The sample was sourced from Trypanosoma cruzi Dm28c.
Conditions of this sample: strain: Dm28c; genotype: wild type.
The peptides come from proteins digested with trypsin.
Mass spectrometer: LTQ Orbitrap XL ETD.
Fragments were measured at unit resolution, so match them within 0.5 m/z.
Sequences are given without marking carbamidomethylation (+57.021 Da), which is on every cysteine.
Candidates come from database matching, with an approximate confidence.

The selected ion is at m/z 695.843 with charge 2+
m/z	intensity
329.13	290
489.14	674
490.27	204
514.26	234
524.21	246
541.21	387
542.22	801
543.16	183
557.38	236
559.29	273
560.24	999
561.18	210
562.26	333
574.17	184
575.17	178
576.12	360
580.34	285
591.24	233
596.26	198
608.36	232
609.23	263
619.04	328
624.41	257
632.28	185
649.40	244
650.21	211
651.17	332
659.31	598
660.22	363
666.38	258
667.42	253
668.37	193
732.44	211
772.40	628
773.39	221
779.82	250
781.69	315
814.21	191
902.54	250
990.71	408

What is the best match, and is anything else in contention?
FENDILVACPGR
Confidence in the match: 0.99

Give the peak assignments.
[(329.13, "y3"), (560.24, "y5"), (659.31, "y6"), (772.40, "y7"), (732.44, "b6"), (902.54, "b8"), (542.22, "y5-18"), (591.24, "a5"), (489.14, "y4 or b4-17"), (561.18, "y5 iso1"), (773.39, "y7 iso1")]

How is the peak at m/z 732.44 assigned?
The peak at m/z 732.44 is assigned to b6, which represents the first 6 residues (FENDIL), charge 1+.

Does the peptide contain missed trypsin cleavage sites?
No missed sites.

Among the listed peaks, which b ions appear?
b6 and b8.